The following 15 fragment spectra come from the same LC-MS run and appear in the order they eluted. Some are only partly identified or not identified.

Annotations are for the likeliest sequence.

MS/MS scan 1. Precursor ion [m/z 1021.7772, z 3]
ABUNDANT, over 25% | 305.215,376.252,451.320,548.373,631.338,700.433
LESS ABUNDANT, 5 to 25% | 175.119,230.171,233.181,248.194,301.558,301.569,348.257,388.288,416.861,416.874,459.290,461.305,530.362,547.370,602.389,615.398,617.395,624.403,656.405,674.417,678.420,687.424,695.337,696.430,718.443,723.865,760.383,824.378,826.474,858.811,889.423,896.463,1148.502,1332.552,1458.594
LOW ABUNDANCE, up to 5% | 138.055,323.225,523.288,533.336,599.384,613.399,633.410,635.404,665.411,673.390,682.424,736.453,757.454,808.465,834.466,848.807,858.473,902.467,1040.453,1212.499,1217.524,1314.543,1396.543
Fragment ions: 305.22 is tag ion, 348.26 is a1, 376.25 is b1, 451.32 is y1, 459.29 is b2-CH4SO, 523.29 is b2, 530.36 is y2-H2O, 548.37 is y2, 617.40 is y3-H3PO4, 624.40 is y6-H3PO4^2, 631.34 is b4-CH4SO, 673.39 is y6^2, 695.34 is b4, 718.44 is y4-H3PO4, 760.38 is b5-CH4SO, 824.38 is b5, 889.42 is b6-CH4SO, 1040.45 is b7, 1148.50 is b9-CH4SO, 1212.50 is b9, 1396.54 is b11-H3PO4
Likeliest peptide: [+304.2071]-AM[+15.9949]GDEESGDS[+79.9663]DGS[+79.9663]PK[+304.2071]TS[+79.9663]PK[+304.2071]
ID confidence: low, 60%
Next best: [+304.2071]-AM[+15.9949]GDEESGDS[+79.9663]DGS[+79.9663]PK[+304.2071]T[+79.9663]SPK[+304.2071] (very low, 35%)
These differ only in where the modification sits.
Protein's organism: Mus musculus

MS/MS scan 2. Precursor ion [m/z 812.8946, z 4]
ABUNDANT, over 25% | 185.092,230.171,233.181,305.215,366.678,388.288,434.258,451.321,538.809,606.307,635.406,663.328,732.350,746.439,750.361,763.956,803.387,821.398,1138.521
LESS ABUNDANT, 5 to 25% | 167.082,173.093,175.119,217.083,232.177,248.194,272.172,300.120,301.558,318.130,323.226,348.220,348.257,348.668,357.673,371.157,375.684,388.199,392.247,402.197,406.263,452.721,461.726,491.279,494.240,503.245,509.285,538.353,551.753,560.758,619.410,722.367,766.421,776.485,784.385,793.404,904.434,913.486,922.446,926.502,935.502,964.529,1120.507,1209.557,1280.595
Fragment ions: 305.22 is tag ion, 406.26 is a1, 434.26 is b1, 451.32 is y1, 491.28 is b2, 538.35 is y2, 635.41 is y3, 793.40 is a5, 803.39 is b5-H2O, 821.40 is b5, 904.43 is b6-H2O, 922.45 is b6
Likeliest peptide: [+304.2071]-EGSDQTTSIESK[+304.2071]Y[+79.9663]MWT[+79.9663]PSK[+304.2071] at M+1
ID confidence: very low, 15%
Next best: [+304.2071]-EGSDQTT[+79.9663]SIESK[+304.2071]YMWT[+79.9663]PSK[+304.2071] at M+1 (very low, 10%); [+304.2071]-EGSDQTTS[+79.9663]IESK[+304.2071]YMWT[+79.9663]PSK[+304.2071] at M+1 (very low, 10%); [+304.2071]-EGS[+79.9663]DQTTSIESK[+304.2071]YMWT[+79.9663]PSK[+304.2071] at M+1 (very low, 10%); anything else (low, 55%)
These differ only in where the modification sits.

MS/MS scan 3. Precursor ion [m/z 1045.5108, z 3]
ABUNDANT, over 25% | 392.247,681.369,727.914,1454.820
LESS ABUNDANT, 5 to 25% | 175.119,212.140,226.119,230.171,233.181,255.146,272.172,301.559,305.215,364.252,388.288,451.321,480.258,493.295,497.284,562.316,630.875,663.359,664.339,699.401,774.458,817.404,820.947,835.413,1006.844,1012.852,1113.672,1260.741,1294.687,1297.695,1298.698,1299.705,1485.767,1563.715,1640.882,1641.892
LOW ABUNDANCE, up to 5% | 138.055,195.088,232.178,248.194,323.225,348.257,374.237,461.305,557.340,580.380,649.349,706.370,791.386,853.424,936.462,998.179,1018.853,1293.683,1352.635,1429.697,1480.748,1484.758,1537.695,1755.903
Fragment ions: 175.12 is y1, 195.09 is internal GH, 226.12 is internal PQ, 255.15 is y2-NH3, 272.17 is y2, 305.22 is tag ion, 364.25 is a1, 392.25 is b1, 480.26 is y4-NH3, 493.30 is b2, 497.28 is y4, 557.34 is y7^2, 562.32 is b3-H3PO4, 580.38 is internal FK[+304.2071], 630.88 is y8^2, 649.35 is b4-H3PO4, 663.36 is y6-H2O, 664.34 is y6-NH3, 681.37 is y6, 699.40 is y9^2, 706.37 is b5-H3PO4, 727.91 is y10^2, 774.46 is internal GHFK[+304.2071], 820.95 is y12^2, 835.41 is b6-H3PO4, 936.46 is b7-H3PO4, 1113.67 is y7, 1260.74 is y8, 1454.82 is y10, 1640.88 is y12, 1641.89 is y12 iso1, 1755.90 is y13
Likeliest peptide: [+304.2071]-STS[+79.9663]SGETSSGLDADGHFK[+304.2071]PSPQPR at M+1
ID confidence: very low, 35%
Next best: [+304.2071]-STSSGET[+79.9663]SSGLDADGHFK[+304.2071]PSPQPR at M+1 (very low, 30%); [+304.2071]-STSSGETS[+79.9663]SGLDADGHFK[+304.2071]PSPQPR at M+1 (very low, 10%); [+304.2071]-STSS[+79.9663]GETSSGLDADGHFK[+304.2071]PSPQPR at M+1 (very low, 10%)
These differ only in where the modification sits.
Protein's organism: Mus musculus

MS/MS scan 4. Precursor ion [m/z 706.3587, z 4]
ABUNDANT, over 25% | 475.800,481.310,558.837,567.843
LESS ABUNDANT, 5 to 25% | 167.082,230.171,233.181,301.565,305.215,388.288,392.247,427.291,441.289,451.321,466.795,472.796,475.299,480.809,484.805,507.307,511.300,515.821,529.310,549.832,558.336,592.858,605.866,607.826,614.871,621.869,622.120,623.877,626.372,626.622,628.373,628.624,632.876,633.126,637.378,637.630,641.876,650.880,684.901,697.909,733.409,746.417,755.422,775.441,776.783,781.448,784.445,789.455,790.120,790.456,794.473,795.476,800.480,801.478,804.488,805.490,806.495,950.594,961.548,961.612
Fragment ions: 305.22 is tag ion, 392.25 is b1, 441.29 is b3^2, 451.32 is y1, 472.80 is y6-NH3^2, 475.80 is b4-H3PO4^2, 481.31 is y6^2, 511.30 is internal PGSLR, 515.82 is y7-H3PO4^2, 607.83 is b6-H3PO4^2, 614.87 is y9-H3PO4^2, 950.59 is b4-H3PO4, 961.61 is y6
Likeliest peptide: [+304.2071]-SGK[+304.2071]S[+79.9663]PS[+79.9663]PSPTS[+79.9663]PGSLRK[+304.2071]
ID confidence: very low, 30%
Next best: [+304.2071]-SGK[+304.2071]S[+79.9663]PSPS[+79.9663]PTS[+79.9663]PGSLRK[+304.2071] (very low, 30%); [+304.2071]-SGK[+304.2071]SPS[+79.9663]PS[+79.9663]PTS[+79.9663]PGSLRK[+304.2071] (very low, 15%); [+304.2071]-SGK[+304.2071]S[+79.9663]PS[+79.9663]PS[+79.9663]PTSPGSLRK[+304.2071] (very low, 5%); anything else (very low, 20%)
These differ only in where the modification sits.
Protein's organism: Mus musculus

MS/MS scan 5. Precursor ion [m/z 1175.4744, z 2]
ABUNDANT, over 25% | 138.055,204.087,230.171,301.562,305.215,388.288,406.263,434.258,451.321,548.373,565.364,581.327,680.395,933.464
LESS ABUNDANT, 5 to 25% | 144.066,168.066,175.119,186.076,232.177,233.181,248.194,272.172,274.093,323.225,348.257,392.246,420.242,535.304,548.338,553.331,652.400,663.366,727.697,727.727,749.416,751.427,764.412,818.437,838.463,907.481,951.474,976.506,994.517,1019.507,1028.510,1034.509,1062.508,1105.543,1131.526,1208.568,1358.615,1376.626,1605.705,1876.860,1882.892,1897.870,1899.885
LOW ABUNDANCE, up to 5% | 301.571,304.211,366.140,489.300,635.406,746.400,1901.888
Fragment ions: 305.22 is tag ion, 406.26 is a1, 434.26 is b1, 451.32 is y1, 548.34 is y2-NH3, 553.33 is a2, 565.36 is y2, 581.33 is b2, 652.40 is a3, 680.40 is b3, 749.42 is b4-H3PO4, 751.43 is y4, 838.46 is y5, 907.48 is y6-H3PO4, 994.52 is y7-H3PO4
Likeliest peptide: [+304.2071]-EFVS[+79.9663]S[+79.9663]DESS[+79.9663]SGENK[+304.2071]
ID confidence: very low, 35%
Next best: [+304.2071]-EFVSS[+79.9663]DES[+79.9663]S[+79.9663]SGENK[+304.2071] (very low, 30%); [+304.2071]-EFVS[+79.9663]SDES[+79.9663]S[+79.9663]SGENK[+304.2071] (very low, 25%)
These differ only in where the modification sits.
Protein's organism: Mus musculus

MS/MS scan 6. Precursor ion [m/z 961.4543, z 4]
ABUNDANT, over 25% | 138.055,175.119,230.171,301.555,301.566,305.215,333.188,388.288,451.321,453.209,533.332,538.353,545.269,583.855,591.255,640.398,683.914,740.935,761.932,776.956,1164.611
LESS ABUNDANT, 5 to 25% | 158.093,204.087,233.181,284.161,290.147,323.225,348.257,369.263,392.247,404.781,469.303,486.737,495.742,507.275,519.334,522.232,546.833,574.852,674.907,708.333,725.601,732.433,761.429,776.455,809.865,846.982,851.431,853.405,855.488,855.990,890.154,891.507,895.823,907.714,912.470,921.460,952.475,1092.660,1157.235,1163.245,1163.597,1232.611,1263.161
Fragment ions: 158.09 is y1-NH3, 175.12 is y1, 290.15 is y2, 305.22 is tag ion, 369.26 is b1^2, 404.78 is b2^2, 453.21 is y3, 469.30 is b3^2, 522.23 is y4-H3PO4, 533.33 is b5^2, 574.85 is b6-H2O^2, 583.86 is b6^2, 640.40 is b7^2, 674.91 is b8-H2O^2, 683.91 is b8^2, 708.33 is y6-H3PO4, 740.94 is b9^2, 776.46 is b10^2, 776.96 is b10^2 iso1, 846.98 is b12-NH3^2, 855.49 is b12^2, 855.99 is b12^2 iso1
Likeliest peptide: [+304.2071]-K[+304.2071]AEGATLSNATGAVES[+79.9663]TSQAGDRGSVSS[+79.9663]YDR at M+2
ID confidence: very low, 25%
Next best: [+304.2071]-K[+304.2071]AEGATLSNATGAVESTSQAGDRGS[+79.9663]VSS[+79.9663]YDR at M+2 (very low, 25%); [+304.2071]-K[+304.2071]AEGATLSNATGAVESTS[+79.9663]QAGDRGSVSS[+79.9663]YDR at M+2 (very low, 20%); [+304.2071]-K[+304.2071]AEGATLSNATGAVEST[+79.9663]SQAGDRGSVSS[+79.9663]YDR at M+2 (very low, 10%); anything else (very low, 20%)
These differ only in where the modification sits.

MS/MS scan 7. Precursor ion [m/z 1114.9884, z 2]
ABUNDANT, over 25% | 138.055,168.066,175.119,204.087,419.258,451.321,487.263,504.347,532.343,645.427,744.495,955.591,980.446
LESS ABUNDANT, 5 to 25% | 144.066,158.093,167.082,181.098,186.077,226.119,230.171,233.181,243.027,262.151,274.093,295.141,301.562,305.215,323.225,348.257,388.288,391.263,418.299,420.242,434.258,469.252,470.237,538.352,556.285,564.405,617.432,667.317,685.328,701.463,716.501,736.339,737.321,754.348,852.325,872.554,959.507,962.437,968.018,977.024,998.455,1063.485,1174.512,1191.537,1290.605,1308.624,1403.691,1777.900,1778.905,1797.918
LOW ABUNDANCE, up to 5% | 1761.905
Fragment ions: 158.09 is y1-NH3, 175.12 is y1, 226.12 is internal PQ, 262.15 is y2, 305.22 is tag ion, 391.26 is a1, 419.26 is b1, 469.25 is y4-H2O, 470.24 is y4-NH3, 487.26 is y4, 504.35 is a2, 532.34 is b2, 556.29 is y5-H3PO4, 617.43 is a3, 645.43 is b3, 685.33 is y6-H3PO4, 716.50 is a4, 744.50 is b4, 852.33 is y7-H3PO4, 872.55 is b5, 955.59 is b6-H3PO4
Likeliest peptide: [+304.2071]-NILVQT[+79.9663]PES[+79.9663]ES[+79.9663]PQSR
ID confidence: very high, 98%
Error: +6.0 ppm
Explained intensity: 52%
Protein's organism: Mus musculus

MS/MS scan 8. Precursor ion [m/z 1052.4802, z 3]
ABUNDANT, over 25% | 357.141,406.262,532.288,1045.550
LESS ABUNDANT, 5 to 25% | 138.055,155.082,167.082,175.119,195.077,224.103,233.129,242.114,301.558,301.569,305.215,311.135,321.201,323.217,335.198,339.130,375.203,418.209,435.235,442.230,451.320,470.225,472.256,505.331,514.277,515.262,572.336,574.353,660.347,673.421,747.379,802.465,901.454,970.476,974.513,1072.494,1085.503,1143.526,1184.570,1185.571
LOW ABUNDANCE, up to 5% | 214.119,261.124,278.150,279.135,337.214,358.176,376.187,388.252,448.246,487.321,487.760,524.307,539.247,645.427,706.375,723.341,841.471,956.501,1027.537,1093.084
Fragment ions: 155.08 is internal PG, 175.12 is y1, 224.10 is internal PGS-H2O, 233.13 is internal PY-CO, 242.11 is internal PGS, 261.12 is internal PY, 305.22 is tag ion, 357.14 is internal PGSD, 358.18 is internal PPY, 406.26 is b1, 418.21 is y3-NH3, 435.24 is y3, 442.23 is y8-H2O^2, 470.23 is internal PGSDL, 487.32 is b2-H2O, 505.33 is b2, 514.28 is y4-H2O, 515.26 is y4-NH3, 532.29 is y4, 574.35 is b3-H3PO4, 660.35 is y5, 673.42 is b4-H3PO4, 747.38 is y6, 802.47 is b5-H3PO4, 901.45 is y8, 970.48 is y9-H3PO4, 974.51 is b7-H3PO4, 1045.55 is b8-H3PO4, 1072.49 is b7, 1085.50 is y10-H3PO4, 1143.53 is b8, 1184.57 is y11-H3PO4, 1185.57 is y11-H3PO4 iso1
Likeliest peptide: [+304.2071]-TVS[+79.9663]VEGDAPGSDLSTAVDS[+79.9663]PGSQPPYR at M+2
ID confidence: very high, 98%
Explained intensity: 69%
Protein's organism: Mus musculus

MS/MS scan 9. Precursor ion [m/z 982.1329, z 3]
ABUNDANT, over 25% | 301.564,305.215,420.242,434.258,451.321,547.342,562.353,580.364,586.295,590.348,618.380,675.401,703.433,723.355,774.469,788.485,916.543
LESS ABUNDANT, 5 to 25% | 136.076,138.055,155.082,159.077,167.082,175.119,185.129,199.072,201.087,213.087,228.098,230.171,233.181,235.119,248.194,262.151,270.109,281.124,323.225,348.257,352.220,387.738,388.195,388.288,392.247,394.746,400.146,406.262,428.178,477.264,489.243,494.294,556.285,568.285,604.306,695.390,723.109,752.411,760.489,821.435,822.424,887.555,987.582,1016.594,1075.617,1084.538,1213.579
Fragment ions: 175.12 is y1, 262.15 is y2, 305.22 is tag ion, 388.20 is y4-H3PO4, 406.26 is a1, 434.26 is b1, 489.24 is y5-H3PO4, 547.34 is b2, 586.30 is y6-H3PO4, 618.38 is b3, 675.40 is b4, 723.36 is y7-H3PO4, 760.49 is a5, 788.49 is b5, 822.42 is y8-H3PO4, 916.54 is b6, 987.58 is b7
Likeliest peptide: [+304.2071]-ELAGLQASGTEAEAENFVHPTGS[+79.9663]SR at M+2
ID confidence: moderate, 65%
Next best: [+304.2071]-ELAGLQASGTEAEAEN[+0.9840]FVHPT[+79.9663]GSSR at M+1 (very low, 15%); [+304.2071]-ELAGLQASGTEAEAENFVHPT[+79.9663]GSSR at M+2 (very low, 10%)
Protein's organism: Mus musculus

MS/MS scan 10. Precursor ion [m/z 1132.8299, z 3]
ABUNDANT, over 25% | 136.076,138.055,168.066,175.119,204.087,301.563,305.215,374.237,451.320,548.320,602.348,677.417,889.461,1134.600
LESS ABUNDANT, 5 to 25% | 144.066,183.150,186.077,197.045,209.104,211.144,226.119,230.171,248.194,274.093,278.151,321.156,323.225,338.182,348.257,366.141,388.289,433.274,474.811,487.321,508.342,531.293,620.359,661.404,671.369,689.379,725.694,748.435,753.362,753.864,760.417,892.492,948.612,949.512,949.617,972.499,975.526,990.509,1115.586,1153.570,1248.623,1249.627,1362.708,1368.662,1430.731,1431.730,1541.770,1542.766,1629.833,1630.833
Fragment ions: 136.08 is Imm-Y, 175.12 is y1, 305.22 is tag ion, 321.16 is y2-NH3, 338.18 is y2, 487.32 is b2-H3PO4, 531.29 is y4-NH3, 548.32 is y4, 602.35 is b3-H3PO4, 661.40 is y5, 689.38 is b4-H3PO4, 748.44 is y6, 753.36 is b11-H3PO4^2, 753.86 is b11-H3PO4^2 iso1, 760.42 is b5-H3PO4, 889.46 is b6-H3PO4, 892.49 is y8, 975.53 is y9-CH4SO, 990.51 is b7-H3PO4, 1153.57 is b8-H3PO4, 1368.66 is b10-H3PO4
Likeliest peptide: [+304.2071]-S[+79.9663]LDSAETYSQHAQSLDGT[+79.9663]M[+15.9949]GSSIPLYR at M+2
ID confidence: low, 40%
Next best: [+304.2071]-S[+79.9663]LDSAETYSQHAQS[+79.9663]LDGTM[+15.9949]GSSIPLYR at M+2 (very low, 25%); [+304.2071]-SLDS[+79.9663]AETYSQHAQSLDGT[+79.9663]M[+15.9949]GSSIPLYR at M+2 (very low, 10%); [+304.2071]-SLDS[+79.9663]AETYSQHAQS[+79.9663]LDGTM[+15.9949]GSSIPLYR at M+2 (very low, 10%); anything else (very low, 15%)
These differ only in where the modification sits.
Protein's organism: Mus musculus

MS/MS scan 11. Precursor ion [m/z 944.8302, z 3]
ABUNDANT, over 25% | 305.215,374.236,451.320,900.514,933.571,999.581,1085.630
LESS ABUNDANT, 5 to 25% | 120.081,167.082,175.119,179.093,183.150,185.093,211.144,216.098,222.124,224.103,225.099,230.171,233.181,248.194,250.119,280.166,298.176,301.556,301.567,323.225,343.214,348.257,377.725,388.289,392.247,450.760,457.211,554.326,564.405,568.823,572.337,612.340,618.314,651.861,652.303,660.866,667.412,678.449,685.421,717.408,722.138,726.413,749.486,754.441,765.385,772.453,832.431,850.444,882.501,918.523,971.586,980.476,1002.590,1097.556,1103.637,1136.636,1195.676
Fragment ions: 167.08 is internal SP-H2O, 183.15 is internal PL-CO, 185.09 is internal SP, 211.14 is internal PL, 216.10 is internal SQ, 225.10 is internal HS, 280.17 is internal SPL-H2O, 298.18 is internal SPL, 305.22 is tag ion, 451.32 is y1, 564.41 is y2, 568.82 is b8-H3PO4^2, 572.34 is b3-H3PO4, 612.34 is b9-H3PO4^2, 652.30 is b3-H2O, 660.87 is b10-H3PO4^2, 678.45 is y3, 685.42 is b4-H3PO4, 717.41 is b11-H3PO4^2, 749.49 is y4, 765.39 is b4-H2O, 772.45 is b5-H3PO4, 900.51 is b6-H3PO4, 933.57 is y6, 980.48 is b6-H2O, 999.58 is b7-H3PO4, 1002.59 is y7-H3PO4, 1097.56 is b7, 1103.64 is y8-H3PO4, 1136.64 is b8-H3PO4
Likeliest peptide: [+304.2071]-S[+79.9663]PTLSQVHSPLVTS[+79.9663]PSANLK[+304.2071] at M+1
ID confidence: high, 90%
Explained intensity: 55%
Protein's organism: Mus musculus

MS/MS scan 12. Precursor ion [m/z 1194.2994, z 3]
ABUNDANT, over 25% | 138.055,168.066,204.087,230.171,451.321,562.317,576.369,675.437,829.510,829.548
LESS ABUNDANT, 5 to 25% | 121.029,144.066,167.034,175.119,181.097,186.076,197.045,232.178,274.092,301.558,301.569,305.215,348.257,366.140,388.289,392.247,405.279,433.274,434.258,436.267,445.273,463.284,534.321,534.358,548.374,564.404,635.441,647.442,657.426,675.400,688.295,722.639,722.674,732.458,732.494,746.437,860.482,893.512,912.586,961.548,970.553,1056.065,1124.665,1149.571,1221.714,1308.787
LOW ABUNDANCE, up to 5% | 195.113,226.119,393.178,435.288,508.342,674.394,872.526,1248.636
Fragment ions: 305.22 is tag ion, 405.28 is a1, 433.27 is b1, 451.32 is y1, 534.32 is a2, 534.36 is y2-CH4SO, 562.32 is b2, 675.40 is b3, 732.46 is y4-CH4SO, 746.44 is b4, 829.51 is y5-CH4SO, 860.48 is b5, 893.51 is y5, 1149.57 is b8, 1248.64 is b9, 1308.79 is y10-CH4SO
Likeliest peptide: [+304.2071]-QELANSSDVTLPDRPLS[+79.9663]PPLTAPPTM[+15.9949]K[+304.2071] at M+1
ID confidence: low, 45%
Next best: [+304.2071]-QELANSSDVT[+79.9663]LPDRPLSPPLTAPPTM[+15.9949]K[+304.2071] at M+1 (very low, 25%); [+304.2071]-QELANSSDVTLPDRPLSPPLT[+79.9663]APPTM[+15.9949]K[+304.2071] at M+1 (very low, 10%); anything else (very low, 20%)
These differ only in where the modification sits.

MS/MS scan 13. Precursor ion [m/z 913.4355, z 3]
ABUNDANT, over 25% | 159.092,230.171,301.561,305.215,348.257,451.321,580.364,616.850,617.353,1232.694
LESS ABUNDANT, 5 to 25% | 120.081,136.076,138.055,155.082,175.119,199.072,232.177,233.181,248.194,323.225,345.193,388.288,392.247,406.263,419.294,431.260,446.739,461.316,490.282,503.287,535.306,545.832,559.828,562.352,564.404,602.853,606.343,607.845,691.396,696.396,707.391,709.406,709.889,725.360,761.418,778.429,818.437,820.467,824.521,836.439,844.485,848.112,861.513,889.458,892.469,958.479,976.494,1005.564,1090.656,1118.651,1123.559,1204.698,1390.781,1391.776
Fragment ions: 120.08 is Imm-F, 159.09 is Imm-W, 305.22 is tag ion, 431.26 is b5^2, 451.32 is y1, 461.32 is b1, 503.29 is b7^2, 559.83 is b8^2, 562.35 is y2-H2O, 580.36 is y2, 607.85 is b9-H2O^2, 616.85 is b9^2, 617.35 is b9^2 iso1, 691.40 is y3-H2O, 709.41 is y3, 709.89 is b10^2, 778.43 is y4-H3PO4, 844.49 is b5-NH3, 861.51 is b5, 1005.56 is b7, 1090.66 is a8, 1118.65 is b8, 1204.70 is a9, 1232.69 is b9
Likeliest peptide: [+304.2071]-RSLAESGLNWFS[+79.9663]ES[+79.9663]EEK[+304.2071] at M+1
ID confidence: very high, 99%
Explained intensity: 54%
Protein's organism: Mus musculus

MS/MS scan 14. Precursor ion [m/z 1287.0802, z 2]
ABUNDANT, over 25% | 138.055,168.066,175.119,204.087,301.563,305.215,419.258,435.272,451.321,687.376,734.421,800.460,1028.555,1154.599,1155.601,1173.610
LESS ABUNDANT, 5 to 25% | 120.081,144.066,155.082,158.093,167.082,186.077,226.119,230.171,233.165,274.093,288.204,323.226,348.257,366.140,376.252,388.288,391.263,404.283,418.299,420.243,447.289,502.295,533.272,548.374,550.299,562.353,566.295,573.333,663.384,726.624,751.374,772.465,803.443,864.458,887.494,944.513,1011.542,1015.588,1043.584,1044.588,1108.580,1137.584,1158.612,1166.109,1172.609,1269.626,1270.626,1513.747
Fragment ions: 120.08 is Imm-F, 158.09 is y1-NH3, 175.12 is y1, 288.20 is y2, 305.22 is tag ion, 391.26 is a1, 419.26 is b1, 435.27 is y3, 502.30 is b2-CH4SO, 533.27 is y4-NH3, 550.30 is y4, 566.30 is b2, 573.33 is b3-CH4SO, 663.38 is y5, 687.38 is b4-CH4SO, 734.42 is y6, 751.37 is b4, 800.46 is b5-CH4SO, 803.44 is y7-H3PO4, 864.46 is b5, 887.49 is b6-CH4SO, 944.51 is b7-CH4SO, 1028.56 is y9-H3PO4, 1043.58 is b8-CH4SO, 1044.59 is b8-CH4SO iso1, 1158.61 is b9-CH4SO
Likeliest peptide: [+304.2071]-NM[+15.9949]ANLSGVN[+0.9840]GS[+79.9663]PQS[+79.9663]ALDFIR at M+1
ID confidence: low, 50%
Next best: [+304.2071]-NM[+15.9949]ANLS[+79.9663]GVNGSPQS[+79.9663]ALDFIR at M+2 (low, 40%); anything else (very low, 10%)
Protein's organism: Mus musculus

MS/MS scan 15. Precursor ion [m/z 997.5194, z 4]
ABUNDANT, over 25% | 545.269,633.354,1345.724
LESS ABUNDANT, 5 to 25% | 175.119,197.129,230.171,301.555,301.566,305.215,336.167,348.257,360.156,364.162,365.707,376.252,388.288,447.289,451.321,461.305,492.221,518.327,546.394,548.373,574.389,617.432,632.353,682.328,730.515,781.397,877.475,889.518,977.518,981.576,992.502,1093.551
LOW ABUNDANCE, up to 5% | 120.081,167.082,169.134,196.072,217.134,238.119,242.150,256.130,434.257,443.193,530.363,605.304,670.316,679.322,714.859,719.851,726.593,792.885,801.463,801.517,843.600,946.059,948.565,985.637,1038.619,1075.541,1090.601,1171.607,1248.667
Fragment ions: 120.08 is Imm-F, 169.13 is internal PV-CO, 175.12 is y1, 197.13 is internal PV, 238.12 is internal PSA-H2O, 242.15 is internal QL, 256.13 is internal PSA, 305.22 is tag ion, 348.26 is a1, 360.16 is y3-NH3, 376.25 is b1, 447.29 is b2, 518.33 is b3, 530.36 is internal K[+304.2071]P, 545.27 is y5, 546.39 is internal IK[+304.2071], 617.43 is internal AIK[+304.2071], 633.35 is b4, 682.33 is y6, 730.52 is internal IAIK[+304.2071], 781.40 is y7, 877.48 is b6, 889.52 is y14^2, 946.06 is y15^2, 977.52 is y9, 981.58 is y16^2, 992.50 is b7, 1075.54 is b8-H2O, 1090.60 is y10, 1093.55 is b8, 1248.67 is y12, 1345.72 is y13
Likeliest peptide: [+304.2071]-AAADPFDTSS[+79.9663]GS[+79.9663]VQLIAIK[+304.2071]PSALPVVHPASDR at M+1
ID confidence: very low, 35%
Next best: [+304.2071]-AAADPFDTS[+79.9663]S[+79.9663]GSVQLIAIK[+304.2071]PSALPVVHPASDR at M+1 (very low, 30%); [+304.2071]-AAADPFDTS[+79.9663]SGS[+79.9663]VQLIAIK[+304.2071]PSALPVVHPASDR at M+1 (very low, 20%)
These differ only in where the modification sits.

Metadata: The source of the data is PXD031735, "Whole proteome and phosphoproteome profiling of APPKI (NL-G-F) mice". The sample originates from Mus musculus. Experimental condition: material: brain. Protease: trypsin. Tandem mass spectra were obtained on Q Exactive HF by means of HCD fragmentation.